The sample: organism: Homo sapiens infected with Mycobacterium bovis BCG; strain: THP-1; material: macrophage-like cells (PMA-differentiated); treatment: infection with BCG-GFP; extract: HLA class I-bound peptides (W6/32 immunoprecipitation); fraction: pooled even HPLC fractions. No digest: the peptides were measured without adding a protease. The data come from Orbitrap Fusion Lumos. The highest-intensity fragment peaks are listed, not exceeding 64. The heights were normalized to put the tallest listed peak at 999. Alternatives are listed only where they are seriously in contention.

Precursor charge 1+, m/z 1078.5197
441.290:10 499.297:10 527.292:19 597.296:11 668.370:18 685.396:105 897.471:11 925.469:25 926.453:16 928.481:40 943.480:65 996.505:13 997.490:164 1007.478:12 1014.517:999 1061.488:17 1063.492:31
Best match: RLQESVM[Oxidation]EA - tentative, 60%
Ions assigned:
499.297 a4
527.292 b4
597.296 b5-NH3
925.469 b8-CH4SO
1014.517 prec-CH4SO
1061.488 prec-NH3